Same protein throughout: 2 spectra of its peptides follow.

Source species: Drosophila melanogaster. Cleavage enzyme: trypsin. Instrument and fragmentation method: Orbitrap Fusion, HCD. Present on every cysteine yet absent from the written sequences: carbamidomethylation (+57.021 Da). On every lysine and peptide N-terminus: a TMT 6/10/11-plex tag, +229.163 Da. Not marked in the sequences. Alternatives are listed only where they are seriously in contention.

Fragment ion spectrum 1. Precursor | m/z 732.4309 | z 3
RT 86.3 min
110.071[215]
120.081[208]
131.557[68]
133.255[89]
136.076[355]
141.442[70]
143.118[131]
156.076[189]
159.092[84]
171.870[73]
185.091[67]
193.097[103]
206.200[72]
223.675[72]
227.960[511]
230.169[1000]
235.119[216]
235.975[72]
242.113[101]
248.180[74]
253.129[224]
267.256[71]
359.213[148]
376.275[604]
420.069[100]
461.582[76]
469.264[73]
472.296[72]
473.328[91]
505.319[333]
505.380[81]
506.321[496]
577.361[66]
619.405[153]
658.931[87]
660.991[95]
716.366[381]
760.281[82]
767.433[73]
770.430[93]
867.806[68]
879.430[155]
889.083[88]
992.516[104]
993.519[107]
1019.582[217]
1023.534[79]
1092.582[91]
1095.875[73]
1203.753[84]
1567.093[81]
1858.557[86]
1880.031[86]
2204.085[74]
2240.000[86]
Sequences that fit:
  EIEDYIVEEIKK (0.99)
Peak assignments: 136.08 [immonium Y], 230.17 [tag ion], 359.21 [b1], 376.28 [y1], 472.30 [b2], 658.93 [y7^2+], 716.37 [b4], 879.43 [b5], 992.52 [b6], 993.52 [b6 isotope]

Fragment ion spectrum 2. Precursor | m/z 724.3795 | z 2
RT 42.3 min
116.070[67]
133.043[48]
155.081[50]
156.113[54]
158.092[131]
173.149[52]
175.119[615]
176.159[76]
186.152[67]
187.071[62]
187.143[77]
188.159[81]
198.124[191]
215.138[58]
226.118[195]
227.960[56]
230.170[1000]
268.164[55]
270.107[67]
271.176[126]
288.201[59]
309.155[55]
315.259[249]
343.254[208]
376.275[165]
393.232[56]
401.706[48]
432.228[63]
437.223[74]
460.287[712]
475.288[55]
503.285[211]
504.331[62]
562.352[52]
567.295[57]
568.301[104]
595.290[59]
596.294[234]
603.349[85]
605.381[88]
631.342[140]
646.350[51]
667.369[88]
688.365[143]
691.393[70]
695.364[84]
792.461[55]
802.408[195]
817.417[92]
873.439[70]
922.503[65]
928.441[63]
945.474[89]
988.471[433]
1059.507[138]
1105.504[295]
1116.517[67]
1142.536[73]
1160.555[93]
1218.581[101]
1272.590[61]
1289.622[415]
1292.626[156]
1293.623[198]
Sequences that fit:
  LCQGNADATIR (0.99)
Peak assignments: 133.04 [immonium C(cam)], 158.09 [y1-17], 175.12 [y1], 187.07 [int. AD], 187.14 [int. TI-28], 215.14 [int. TI], 230.17 [tag ion], 271.18 [y2-17], 288.20 [y2], 315.26 [a1], 343.25 [b1], 460.29 [y4], 475.29 [a2], 503.29 [b2], 603.35 [a3], 631.34 [b3], 646.35 [y6], 688.37 [b4], 802.41 [b5], 817.42 [y8], 873.44 [b6], 928.44 [y9-17], 945.47 [y9], 988.47 [b7], 1059.51 [b8], 1105.50 [y10], 1142.54 [b9-18], 1160.56 [b9]

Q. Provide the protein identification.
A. Apoptosis inhibitor 5 homolog (cass, Q9V431).

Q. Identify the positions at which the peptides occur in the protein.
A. LCQGNADATIR (89-99), EIEDYIVEEIKK (172-183).

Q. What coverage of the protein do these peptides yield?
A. Residues covered: 23; residues in the protein: 536; coverage: 4%.